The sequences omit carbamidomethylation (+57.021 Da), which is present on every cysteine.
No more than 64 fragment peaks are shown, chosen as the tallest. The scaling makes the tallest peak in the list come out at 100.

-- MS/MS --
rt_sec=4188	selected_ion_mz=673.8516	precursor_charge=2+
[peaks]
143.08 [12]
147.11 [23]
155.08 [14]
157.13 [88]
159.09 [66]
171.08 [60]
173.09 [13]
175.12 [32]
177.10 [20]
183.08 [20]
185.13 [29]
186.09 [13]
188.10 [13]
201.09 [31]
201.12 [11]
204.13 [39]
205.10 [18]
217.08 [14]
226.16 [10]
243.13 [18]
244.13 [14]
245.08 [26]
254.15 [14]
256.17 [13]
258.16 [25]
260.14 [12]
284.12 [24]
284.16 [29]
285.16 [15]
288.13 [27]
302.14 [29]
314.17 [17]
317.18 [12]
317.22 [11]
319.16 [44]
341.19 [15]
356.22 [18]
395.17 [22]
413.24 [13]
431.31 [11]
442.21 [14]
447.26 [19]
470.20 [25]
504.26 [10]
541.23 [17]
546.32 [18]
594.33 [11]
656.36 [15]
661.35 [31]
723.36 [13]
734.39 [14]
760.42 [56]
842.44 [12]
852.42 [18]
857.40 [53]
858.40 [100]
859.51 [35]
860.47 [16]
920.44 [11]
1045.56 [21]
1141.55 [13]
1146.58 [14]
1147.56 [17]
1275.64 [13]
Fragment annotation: y1 = 147.11 | imm. W = 159.09 | a2 = 173.09 | b2-H2O = 183.08 | b2 = 201.09 | y2 = 204.13 | b3-H2O = 284.12 | b3 = 302.14 | int(VVD) = 314.17 | y3 = 319.16 | int(VVDV) = 413.24 | y4 = 447.26 | b4-H2O = 470.20 | y5 = 546.32 | y6 = 661.35 | y7 = 760.42 | y9 = 1045.56
Candidate sequences: {"EATWVVDVKN(deam)GK": 0.95}
PTMs: deamidation on N10; Formula: C60H95N15O20; Mass error: +0.6 ppm; Bonds covered: 9 of 11; Observed mass: 1345.689 Da; Order not fixed by the main ion series: E1-A2, W4-V5

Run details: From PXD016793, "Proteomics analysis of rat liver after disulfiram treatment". Species sampled: Rattus norvegicus. The sample: strain: Sprague-Dawley; material: liver; treatment: none (standard diet alone); dose: 0 mg/kg body weight; medium: standard diet; time: 12 weeks. Enzyme: trypsin. MS2 spectra: HCD, acquired on Q Exactive.